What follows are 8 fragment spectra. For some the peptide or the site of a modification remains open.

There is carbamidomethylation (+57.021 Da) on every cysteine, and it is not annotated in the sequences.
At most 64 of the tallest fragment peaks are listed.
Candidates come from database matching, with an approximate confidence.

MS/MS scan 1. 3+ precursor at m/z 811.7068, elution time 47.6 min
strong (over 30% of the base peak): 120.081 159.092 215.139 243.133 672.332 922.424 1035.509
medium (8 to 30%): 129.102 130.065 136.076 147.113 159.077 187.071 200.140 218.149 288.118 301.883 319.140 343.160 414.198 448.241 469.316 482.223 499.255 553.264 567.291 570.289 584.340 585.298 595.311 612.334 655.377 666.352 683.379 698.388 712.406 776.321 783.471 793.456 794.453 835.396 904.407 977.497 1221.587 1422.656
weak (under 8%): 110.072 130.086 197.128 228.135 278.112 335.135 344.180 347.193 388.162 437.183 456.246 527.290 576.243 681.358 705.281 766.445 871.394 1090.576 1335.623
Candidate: LETGEYNGFSNWISYSHTEAK
Certainty: tentative, 50%
Other contenders: LETGEYNGFSNWLSYSHTEAK - tentative, 50%
Mass alone cannot separate the I and L versions.
What each peak is (best match): 110.072 (imm. H), 120.081 (imm. F), 129.102 (y1-H2O), 130.086 (y1-NH3), 136.076 (imm. Y), 147.113 (y1), 159.077 (internal TG), 159.092 (imm. W), 187.071 (internal GE), 200.140 (y2-H2O), 215.139 (a2), 218.149 (y2), 243.133 (b2), 278.112 (internal YN), 288.118 (internal ETG), 319.140 (internal NGF), 335.135 (internal YNG), 344.180 (b3), 347.193 (y3), 388.162 (internal SNW), 448.241 (y4), 567.291 (y5-H2O), 585.298 (y5), 672.332 (y6), 835.396 (y7), 904.407 (y8-H2O), 922.424 (y8), 1035.509 (y9), 1221.587 (y10), 1335.623 (y11), 1422.656 (y12)

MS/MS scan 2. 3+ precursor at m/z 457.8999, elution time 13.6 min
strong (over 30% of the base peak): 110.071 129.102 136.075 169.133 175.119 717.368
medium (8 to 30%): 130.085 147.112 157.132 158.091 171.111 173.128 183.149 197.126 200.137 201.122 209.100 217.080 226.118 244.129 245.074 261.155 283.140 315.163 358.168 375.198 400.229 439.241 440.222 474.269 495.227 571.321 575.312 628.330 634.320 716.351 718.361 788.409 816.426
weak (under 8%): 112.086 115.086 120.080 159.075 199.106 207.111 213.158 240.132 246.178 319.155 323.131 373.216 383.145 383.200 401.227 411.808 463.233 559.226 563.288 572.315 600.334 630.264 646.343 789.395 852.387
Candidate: TPIAHAM(ox)AYPQR
Certainty: confident, 99%
Monoisotopic mass: 1370.6765 Da | Matched intensity: 24%
What each peak is: 110.071 (imm. H), 112.086 (imm. R-NH3), 136.075 (imm. Y), 158.091 (y1-NH3), 171.111 (a2), 175.119 (y1), 199.106 (b2), 383.200 (y3-NH3), 400.229 (y3), 463.233 (y8-CH4SO++), 495.227 (y8++), 563.288 (y4), 634.320 (y5), 852.387 (y7)

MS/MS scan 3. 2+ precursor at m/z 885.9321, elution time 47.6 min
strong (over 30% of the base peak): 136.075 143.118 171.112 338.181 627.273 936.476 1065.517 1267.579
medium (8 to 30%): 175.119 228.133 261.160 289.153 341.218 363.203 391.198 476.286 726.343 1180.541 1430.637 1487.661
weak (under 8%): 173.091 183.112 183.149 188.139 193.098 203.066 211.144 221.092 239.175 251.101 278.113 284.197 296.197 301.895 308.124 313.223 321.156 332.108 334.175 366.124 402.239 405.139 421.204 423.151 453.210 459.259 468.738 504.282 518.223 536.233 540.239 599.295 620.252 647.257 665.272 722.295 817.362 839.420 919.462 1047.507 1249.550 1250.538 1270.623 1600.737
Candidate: GILGYSDEPLVSSDYR
Certainty: confident, 99%
Monoisotopic mass: 1769.8472 Da | Matched intensity: 83%
What each peak is: 136.075 (imm. Y), 143.118 (a2), 171.112 (b2), 175.119 (y1), 183.149 (internal PL-CO), 193.098 (internal GY-CO), 203.066 (internal SD), 211.144 (internal PL), 221.092 (internal GY), 251.101 (internal YS), 284.197 (b3), 308.124 (internal GYS), 313.223 (a4), 321.156 (y2-NH3), 332.108 (internal SDE), 334.175 (internal LGY), 338.181 (y2), 341.218 (b4), 421.204 (internal LGYS), 423.151 (internal GYSD), 453.210 (y3), 468.738 (y8++), 476.286 (a5), 504.282 (b5), 540.239 (y4), 627.273 (y5), 726.343 (y6), 817.362 (b8-H2O), 839.420 (y7), 919.462 (y8-NH3), 936.476 (y8), 1047.507 (y9-H2O), 1065.517 (y9), 1180.541 (y10), 1250.538 (y11-NH3), 1267.579 (y11), 1430.637 (y12), 1487.661 (y13), 1600.737 (y14)

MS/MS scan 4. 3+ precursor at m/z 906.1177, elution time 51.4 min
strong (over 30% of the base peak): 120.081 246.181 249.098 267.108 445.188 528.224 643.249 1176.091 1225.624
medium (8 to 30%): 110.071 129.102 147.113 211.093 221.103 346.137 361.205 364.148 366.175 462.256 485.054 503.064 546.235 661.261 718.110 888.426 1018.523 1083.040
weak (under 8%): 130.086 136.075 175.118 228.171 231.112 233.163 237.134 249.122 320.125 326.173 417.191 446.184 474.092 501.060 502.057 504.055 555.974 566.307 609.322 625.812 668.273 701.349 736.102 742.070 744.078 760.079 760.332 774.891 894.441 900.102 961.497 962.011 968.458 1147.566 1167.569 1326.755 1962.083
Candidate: EHVGEENIFIFGNTAEQVEELRR
Certainty: fairly confident, 90%
Monoisotopic mass: 2715.3253 Da | Matched intensity: 30%
What each peak is: 110.071 (imm. H), 120.081 (imm. F), 175.118 (y1), 249.098 (b2-H2O), 267.108 (b2), 366.175 (b3), 701.349 (y12++), 774.891 (y13++), 900.102 (parent-H2O+++), 961.497 (y16++), 1018.523 (y17++), 1083.040 (y18++), 1147.566 (y19++), 1167.569 (y20-NH3++), 1176.091 (y20++), 1225.624 (y21++)

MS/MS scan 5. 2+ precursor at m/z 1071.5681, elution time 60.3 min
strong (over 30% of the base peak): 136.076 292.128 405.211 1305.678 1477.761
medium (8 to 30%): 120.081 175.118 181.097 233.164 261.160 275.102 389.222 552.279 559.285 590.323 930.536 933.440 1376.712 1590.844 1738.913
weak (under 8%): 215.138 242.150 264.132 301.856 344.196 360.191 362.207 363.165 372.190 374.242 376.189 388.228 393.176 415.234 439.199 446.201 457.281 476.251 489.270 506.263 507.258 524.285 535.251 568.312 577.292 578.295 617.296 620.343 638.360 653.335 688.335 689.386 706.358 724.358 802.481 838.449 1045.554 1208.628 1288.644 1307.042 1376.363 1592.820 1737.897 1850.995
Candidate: YQLFITAPYDQLVTTNVR
Certainty: confident, 99%
Monoisotopic mass: 2141.1157 Da | Matched intensity: 80%
What each peak is: 120.081 (imm. F), 136.076 (imm. Y), 175.118 (y1), 215.138 (internal IT), 233.164 (internal LF-CO), 242.150 (internal QL), 261.160 (internal LF), 264.132 (a2), 275.102 (b2-NH3), 292.128 (b2), 344.196 (internal FIT-H2O), 362.207 (internal FIT), 374.242 (internal LFI), 388.228 (y3), 405.211 (b3), 489.270 (y4), 524.285 (a4), 535.251 (b4-NH3), 552.279 (b4), 590.323 (y5), 653.335 (y11++), 689.386 (y6), 802.481 (y7), 930.536 (y8), 1045.554 (y9), 1208.628 (y10), 1288.644 (y11-NH3), 1305.678 (y11), 1376.712 (y12), 1477.761 (y13), 1590.844 (y14), 1737.897 (y15), 1738.913 (y15 M+1), 1850.995 (y16)

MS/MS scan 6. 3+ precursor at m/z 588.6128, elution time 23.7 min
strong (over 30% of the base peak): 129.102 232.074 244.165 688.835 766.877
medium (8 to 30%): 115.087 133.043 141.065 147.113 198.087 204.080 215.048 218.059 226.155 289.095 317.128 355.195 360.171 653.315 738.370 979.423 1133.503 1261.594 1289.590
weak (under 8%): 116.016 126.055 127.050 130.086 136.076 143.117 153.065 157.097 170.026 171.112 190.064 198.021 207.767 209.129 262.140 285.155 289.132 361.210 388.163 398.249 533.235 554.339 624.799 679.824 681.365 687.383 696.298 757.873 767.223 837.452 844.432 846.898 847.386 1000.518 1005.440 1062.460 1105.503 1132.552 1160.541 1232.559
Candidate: ACGVAGIRPGEYCEPK
Certainty: confident, 99%
Monoisotopic mass: 1762.8131 Da | Matched intensity: 68%
What each peak is: 129.102 (y1-H2O), 130.086 (y1-NH3), 133.043 (imm. C(cam)), 136.076 (imm. Y), 143.117 (internal VA-CO), 147.113 (y1), 157.097 (internal GV), 171.112 (internal VA), 190.064 (internal CG-CO), 204.080 (a2), 218.059 (internal CG), 226.155 (y2-H2O), 232.074 (b2), 244.165 (y2), 285.155 (internal GVAG), 289.095 (b3), 317.128 (internal CGV), 355.195 (y3-H2O), 360.171 (a4), 388.163 (b4), 398.249 (internal AGIR), 533.235 (y4), 624.799 (y10++), 653.315 (y11++), 679.824 (y12-H2O++), 688.835 (y12++), 696.298 (y5), 738.370 (y13++), 757.873 (y14-H2O++), 766.877 (y14++), 846.898 (y15++), 979.423 (y8)

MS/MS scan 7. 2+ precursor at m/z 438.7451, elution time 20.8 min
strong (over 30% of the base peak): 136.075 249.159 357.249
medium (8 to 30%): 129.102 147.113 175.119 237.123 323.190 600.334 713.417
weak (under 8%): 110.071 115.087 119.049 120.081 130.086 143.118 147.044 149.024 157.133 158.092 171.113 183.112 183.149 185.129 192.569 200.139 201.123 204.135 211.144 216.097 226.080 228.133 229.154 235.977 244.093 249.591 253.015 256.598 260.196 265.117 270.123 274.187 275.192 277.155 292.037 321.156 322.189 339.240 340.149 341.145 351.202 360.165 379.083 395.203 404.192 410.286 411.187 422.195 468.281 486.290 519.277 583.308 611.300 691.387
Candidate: YLNEPLK
Certainty: confident, 99%
Monoisotopic mass: 875.4753 Da | Matched intensity: 68%
What each peak is: 129.102 (y1-H2O), 130.086 (y1-NH3), 136.075 (imm. Y), 147.113 (y1), 183.149 (internal PL-CO), 200.139 (internal LN-CO), 211.144 (internal PL), 216.097 (internal NE-CO), 226.080 (internal NE-H2O), 228.133 (internal LN), 244.093 (internal NE), 249.159 (a2), 260.196 (y2), 277.155 (b2), 339.240 (y3-H2O), 341.145 (internal NEP), 357.249 (y3), 468.281 (y4-H2O), 486.290 (y4), 583.308 (y5-NH3), 600.334 (y5), 713.417 (y6)

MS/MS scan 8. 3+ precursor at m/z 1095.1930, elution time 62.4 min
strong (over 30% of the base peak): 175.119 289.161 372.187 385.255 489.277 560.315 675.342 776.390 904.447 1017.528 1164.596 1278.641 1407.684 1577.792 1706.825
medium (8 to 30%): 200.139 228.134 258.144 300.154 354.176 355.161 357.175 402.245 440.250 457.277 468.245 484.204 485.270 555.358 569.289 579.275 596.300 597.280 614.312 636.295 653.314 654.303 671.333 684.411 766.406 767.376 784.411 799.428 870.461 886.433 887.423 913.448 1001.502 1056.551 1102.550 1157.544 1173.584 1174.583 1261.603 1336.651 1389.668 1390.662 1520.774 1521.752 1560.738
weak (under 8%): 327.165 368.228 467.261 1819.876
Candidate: AEM(ox)AAGNKPFDWGAAETLAYATMADEGIPIR
Certainty: fairly confident, 90%
Monoisotopic mass: 3282.5325 Da | Matched intensity: 26%
What each peak is: 175.119 (y1), 300.154 (internal EGI), 355.161 (b4-CH4SO), 368.228 (y3-NH3), 385.255 (y3), 555.358 (y5), 684.411 (y6), 799.428 (y7), 870.461 (y8), 1001.502 (y9), 1102.550 (y10), 1173.584 (y11), 1336.651 (y12), 1389.668 (y13-H2O), 1390.662 (y13-NH3), 1407.684 (y13), 1520.774 (y14)

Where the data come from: Protein digestion was performed with trypsin. Instrument and fragmentation method: Q Exactive, HCD.